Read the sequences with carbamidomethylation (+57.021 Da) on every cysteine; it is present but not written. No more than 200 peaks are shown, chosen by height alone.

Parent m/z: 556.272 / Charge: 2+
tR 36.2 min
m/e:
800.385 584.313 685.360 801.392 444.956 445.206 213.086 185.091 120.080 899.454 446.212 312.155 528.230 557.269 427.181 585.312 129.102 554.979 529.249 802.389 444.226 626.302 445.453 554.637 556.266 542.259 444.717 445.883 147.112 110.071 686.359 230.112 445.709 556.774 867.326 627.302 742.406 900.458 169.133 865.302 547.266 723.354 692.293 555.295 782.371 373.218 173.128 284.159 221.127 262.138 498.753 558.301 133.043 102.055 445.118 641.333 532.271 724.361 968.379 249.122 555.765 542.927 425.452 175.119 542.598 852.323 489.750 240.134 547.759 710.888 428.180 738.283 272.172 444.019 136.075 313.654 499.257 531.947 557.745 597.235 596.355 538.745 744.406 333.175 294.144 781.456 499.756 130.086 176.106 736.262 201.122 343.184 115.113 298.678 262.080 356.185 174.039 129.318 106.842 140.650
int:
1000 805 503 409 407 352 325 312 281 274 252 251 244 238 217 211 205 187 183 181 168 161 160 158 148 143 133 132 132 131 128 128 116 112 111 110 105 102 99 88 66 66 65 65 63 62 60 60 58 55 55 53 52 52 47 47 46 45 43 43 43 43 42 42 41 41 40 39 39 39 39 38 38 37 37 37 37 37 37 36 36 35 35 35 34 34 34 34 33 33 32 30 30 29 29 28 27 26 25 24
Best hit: DPVDTPNPTR
Chance of being right: 0.99
Other candidates: none
Mods: none
Chemical formula: C46H74N14O18
Calculated monoisotopic mass: 1110.5306 Da
Share of listed intensity explained: 48%
Bond coverage: 7 of 9
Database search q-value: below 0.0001
From protein: Antileukoproteinase (SLPI, P03973)
Measured neutral mass: 1110.529 Da
Cleavage: one end was not made by the enzyme
Fragment matches: y1 (175.12) | a2 (185.09) | b2 (213.09) | a3 (284.16) | b3-18 (294.14) | b3 (312.16) | y6^2+ (343.18) | y3 (373.22) | b4 (427.18) | b4 13C (428.18) | y9-18^2+ (489.75) | y9^2+ (498.75) | y9^2+ 13C (499.26) | y9^2+ 13C2 (499.76) | b5 (528.23) | p-18^2+ (547.27) | p-17^2+ (547.76) | p^2+ (556.27) | y5 (584.31) | y5 13C (585.31) | y6 (685.36) | y6 13C (686.36) | y7-18 (782.37) | y7 (800.39) | y7 13C (801.39) | y7 13C2 (802.39) | y8 (899.45) | y8 13C (900.46)

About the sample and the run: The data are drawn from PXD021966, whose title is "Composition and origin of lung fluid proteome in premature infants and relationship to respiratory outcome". In terms of species, the sample is from Homo sapiens. Conditions of this sample: material: tracheal aspirate; clinical group: intubated premature infant with lung injury. The proteins were cleaved with trypsin. Setup: Q Exactive, HCD.